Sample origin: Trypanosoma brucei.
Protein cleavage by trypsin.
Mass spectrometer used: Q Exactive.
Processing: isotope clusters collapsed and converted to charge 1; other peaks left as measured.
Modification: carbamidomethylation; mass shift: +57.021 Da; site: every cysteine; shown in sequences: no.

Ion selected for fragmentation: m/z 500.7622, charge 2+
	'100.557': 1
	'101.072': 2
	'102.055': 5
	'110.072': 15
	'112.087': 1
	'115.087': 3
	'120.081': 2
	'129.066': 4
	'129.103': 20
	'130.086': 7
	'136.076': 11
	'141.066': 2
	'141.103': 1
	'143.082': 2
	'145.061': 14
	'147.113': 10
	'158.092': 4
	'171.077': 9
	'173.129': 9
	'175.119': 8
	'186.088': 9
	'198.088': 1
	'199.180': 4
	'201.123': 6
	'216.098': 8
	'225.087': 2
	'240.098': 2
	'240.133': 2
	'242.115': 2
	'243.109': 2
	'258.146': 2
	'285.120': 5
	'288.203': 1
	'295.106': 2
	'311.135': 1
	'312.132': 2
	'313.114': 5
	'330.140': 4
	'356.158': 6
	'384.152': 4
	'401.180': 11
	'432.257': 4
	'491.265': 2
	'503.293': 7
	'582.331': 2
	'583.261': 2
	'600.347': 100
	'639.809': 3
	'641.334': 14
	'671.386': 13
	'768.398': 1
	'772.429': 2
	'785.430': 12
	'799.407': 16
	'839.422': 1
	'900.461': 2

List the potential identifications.
1. SGANAPAGTVR - 0.99

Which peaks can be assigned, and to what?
{"y1": 175.119, "y4": 432.257, "y5": 503.293, "y6": 600.347, "y7": 671.386, "y8": 785.430, "b2": 145.061, "b3": 216.098, "b4": 330.140, "b5": 401.180, "y1-NH3": 158.092, "y6-H2O": 582.331, "y8-NH3": 768.398, "b3-H2O": 198.088, "b4-H2O": 312.132, "b4-NH3": 313.114, "b5-NH3": 384.152, "internal GA-CO": 101.072, "internal GA": 129.066, "internal TV-CO": 173.129, "internal AN": 186.088, "internal TV": 201.123, "internal APA": 240.133, "internal GAN": 243.109, "internal GTV": 258.146, "R-NH3 immonium": 112.087}